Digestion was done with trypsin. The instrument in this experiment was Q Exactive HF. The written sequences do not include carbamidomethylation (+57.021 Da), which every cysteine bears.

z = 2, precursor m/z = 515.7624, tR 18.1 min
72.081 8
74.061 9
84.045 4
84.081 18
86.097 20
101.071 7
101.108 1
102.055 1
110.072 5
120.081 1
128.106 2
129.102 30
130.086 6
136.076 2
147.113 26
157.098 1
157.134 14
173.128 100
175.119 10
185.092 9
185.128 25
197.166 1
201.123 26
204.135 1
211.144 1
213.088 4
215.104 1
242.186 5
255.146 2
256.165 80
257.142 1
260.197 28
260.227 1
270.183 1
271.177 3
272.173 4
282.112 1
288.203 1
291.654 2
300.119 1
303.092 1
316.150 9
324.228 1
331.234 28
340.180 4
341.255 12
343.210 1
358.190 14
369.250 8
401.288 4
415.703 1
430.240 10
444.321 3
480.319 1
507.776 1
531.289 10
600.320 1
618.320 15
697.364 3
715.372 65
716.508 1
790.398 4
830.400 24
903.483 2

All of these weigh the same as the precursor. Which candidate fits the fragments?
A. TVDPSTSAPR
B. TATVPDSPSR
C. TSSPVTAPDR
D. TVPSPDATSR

Choice A, TVDPSTSAPR. Compare the matched b and y ions: 12 for A, 1 for B, 1 for C and 4 for D.

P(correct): 99%
Ion assignments: imm. V (72.081), a1 (74.061), PS-CO internal (157.098), a2 (173.128), y1 (175.119), PS internal (185.092), b2 (201.123), DP internal (213.088), VD internal (215.104), y2-NH3 (255.146), y5-H2O^2+ (257.142), y2 (272.173), DPS internal (300.119), b3 (316.150), y3 (343.210), y7^2+ (358.190), y8^2+ (415.703), y4 (430.240), y5 (531.289), y6 (618.320), y7-H2O (697.364), y7 (715.372), y8 (830.400)